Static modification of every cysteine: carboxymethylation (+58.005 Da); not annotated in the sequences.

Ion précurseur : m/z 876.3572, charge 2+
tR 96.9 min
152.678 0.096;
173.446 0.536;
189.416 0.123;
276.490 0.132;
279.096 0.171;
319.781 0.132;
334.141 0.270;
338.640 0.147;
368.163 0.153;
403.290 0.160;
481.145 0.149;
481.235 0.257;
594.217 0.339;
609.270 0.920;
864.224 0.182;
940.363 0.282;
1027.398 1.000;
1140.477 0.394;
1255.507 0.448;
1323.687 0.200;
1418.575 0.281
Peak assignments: 279.096 [YD internal]; 334.141 [b3]; 594.217 [b5-H2O]; 609.270 [y5]; 940.363 [y8]; 1027.398 [y9]; 1140.477 [y10]; 1255.507 [y11]; 1418.575 [y12]
Possible peptides:
- EGFYDLSSEDPFGCK, probability 0.90
Modifications: only the fixed ones
Formula: C77H106N16O29S
Precursor mass error: -1.9 ppm
Cleavages seen: 6 of 14
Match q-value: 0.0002
Observed mass: 1750.700 Da
Order taken from the database: E1-F3, S8-D10, P11-K15

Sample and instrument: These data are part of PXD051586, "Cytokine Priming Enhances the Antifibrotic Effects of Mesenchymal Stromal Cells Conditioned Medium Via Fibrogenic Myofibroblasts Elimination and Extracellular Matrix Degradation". Species of origin: Homo sapiens. Cleavage enzyme: trypsin. The spectra were recorded on Orbitrap Fusion.